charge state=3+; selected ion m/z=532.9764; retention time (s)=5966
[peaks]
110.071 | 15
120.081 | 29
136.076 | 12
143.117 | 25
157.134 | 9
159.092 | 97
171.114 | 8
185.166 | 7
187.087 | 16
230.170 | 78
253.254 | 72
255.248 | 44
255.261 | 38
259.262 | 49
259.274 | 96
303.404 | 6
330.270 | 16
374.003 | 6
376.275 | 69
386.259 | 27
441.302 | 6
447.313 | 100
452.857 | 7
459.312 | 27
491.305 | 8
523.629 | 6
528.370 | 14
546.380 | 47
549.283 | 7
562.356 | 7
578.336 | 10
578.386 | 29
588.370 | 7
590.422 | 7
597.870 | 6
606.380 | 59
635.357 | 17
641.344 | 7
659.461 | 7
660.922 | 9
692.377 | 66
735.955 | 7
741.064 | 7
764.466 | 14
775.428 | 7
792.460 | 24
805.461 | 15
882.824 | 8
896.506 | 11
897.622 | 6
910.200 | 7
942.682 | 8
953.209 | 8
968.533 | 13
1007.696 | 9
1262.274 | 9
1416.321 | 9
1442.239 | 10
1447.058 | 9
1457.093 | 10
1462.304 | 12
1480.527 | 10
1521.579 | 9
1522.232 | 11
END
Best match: K[TMT6plex]TFWLGGSDK[TMT6plex] [70%] or [TMT6plex]-KTFWLGGSDK[TMT6plex] [30%]
Localization is not certain.
Protein match: Neurocan core protein (MGAL_10B047040, A0A8B6CG38)
Identified fragments (first sequence): 376.275 (y1), 491.305 (y2), 578.336 (y3), 635.357 (y4), 692.377 (y5), 805.461 (y6), 459.312 (b2), 606.380 (b3), 792.460 (b4), 441.302 (b2-18), 588.370 (b3-18), 775.428 (b4-17), 330.270 (a1), 578.386 (a3), 764.466 (a4), 120.081 (Imm-F), 159.092 (Imm-W), 230.170 (cleaved tag)

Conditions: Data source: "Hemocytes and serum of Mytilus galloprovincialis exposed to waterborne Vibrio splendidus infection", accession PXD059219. The sample is from Mytilus galloprovincialis. Sample details: run type: fraction series; material: hemocytes; tmt mix: 5 control and 5 Vibrio splendidus infected pools; fraction: high pH fraction 7. The proteins underwent trypsin digestion. Mass spectrometer used: LTQ Orbitrap Elite.